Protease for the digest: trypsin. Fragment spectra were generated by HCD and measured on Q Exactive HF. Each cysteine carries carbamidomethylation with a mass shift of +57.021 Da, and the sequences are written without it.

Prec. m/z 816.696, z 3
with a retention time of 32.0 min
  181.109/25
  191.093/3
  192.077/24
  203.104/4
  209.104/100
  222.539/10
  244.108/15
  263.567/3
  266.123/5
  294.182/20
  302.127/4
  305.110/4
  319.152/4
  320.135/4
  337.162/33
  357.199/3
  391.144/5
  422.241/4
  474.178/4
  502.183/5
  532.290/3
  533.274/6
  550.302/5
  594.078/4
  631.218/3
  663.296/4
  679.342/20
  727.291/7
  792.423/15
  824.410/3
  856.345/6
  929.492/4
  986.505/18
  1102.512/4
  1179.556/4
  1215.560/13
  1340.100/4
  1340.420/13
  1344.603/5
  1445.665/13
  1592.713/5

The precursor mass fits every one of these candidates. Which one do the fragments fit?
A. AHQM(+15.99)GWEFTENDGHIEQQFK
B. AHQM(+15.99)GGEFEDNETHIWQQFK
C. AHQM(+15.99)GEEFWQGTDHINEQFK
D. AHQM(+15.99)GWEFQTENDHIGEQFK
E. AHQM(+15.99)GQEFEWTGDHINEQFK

Option: A; peptide: AHQM(+15.99)GWEFTENDGHIEQQFK. Count of matched b and y ions: 15 for A, 8 for B, 4 for C, 8 for D and 4 for E.

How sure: 98%
What each peak is:
| m/z | ion |
|---|---|
| 181.109 | a2 |
| 191.093 | b2-H2O |
| 209.104 | b2 |
| 244.108 | internal GW |
| 266.123 | internal HQ |
| 294.182 | y2 |
| 319.152 | b3-H2O |
| 320.135 | b3-NH3 |
| 337.162 | b3 |
| 391.144 | internal M(+15.99)GW |
| 422.241 | y3 |
| 532.290 | y4-H2O |
| 533.274 | y4-NH3 |
| 550.302 | y4 |
| 663.296 | b6-CH4SO |
| 679.342 | y5 |
| 727.291 | b6 |
| 792.423 | y6 |
| 856.345 | b7 |
| 929.492 | y7 |
| 986.505 | y8 |
| 1215.560 | y10 |
| 1344.603 | y11 |
| 1445.665 | y12 |
| 1592.713 | y13 |